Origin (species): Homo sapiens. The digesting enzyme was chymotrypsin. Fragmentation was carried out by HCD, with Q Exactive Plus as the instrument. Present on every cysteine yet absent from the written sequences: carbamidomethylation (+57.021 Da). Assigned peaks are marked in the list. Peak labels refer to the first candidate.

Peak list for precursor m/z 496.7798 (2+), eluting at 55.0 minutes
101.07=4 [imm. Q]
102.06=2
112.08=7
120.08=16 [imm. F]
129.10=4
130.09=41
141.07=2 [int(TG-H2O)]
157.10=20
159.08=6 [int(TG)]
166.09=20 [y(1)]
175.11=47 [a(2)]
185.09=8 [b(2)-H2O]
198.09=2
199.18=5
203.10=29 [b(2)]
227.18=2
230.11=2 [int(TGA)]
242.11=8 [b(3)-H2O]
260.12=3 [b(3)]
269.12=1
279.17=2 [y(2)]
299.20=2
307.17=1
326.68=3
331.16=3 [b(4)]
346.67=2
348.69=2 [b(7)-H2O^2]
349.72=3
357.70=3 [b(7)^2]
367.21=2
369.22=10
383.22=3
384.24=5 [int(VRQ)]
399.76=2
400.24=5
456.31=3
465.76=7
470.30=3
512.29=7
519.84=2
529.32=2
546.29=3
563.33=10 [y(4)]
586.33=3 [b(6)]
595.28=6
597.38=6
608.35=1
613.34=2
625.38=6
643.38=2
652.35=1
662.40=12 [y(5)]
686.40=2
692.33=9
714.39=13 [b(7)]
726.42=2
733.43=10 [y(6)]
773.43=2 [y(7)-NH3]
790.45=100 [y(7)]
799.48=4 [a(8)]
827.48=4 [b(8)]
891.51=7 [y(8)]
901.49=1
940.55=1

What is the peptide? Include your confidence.
TTGAVRQIF
Assignment confidence: 0.99

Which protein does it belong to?
Myelin proteolipid protein (PLP1, P60201), residues 93 to 101.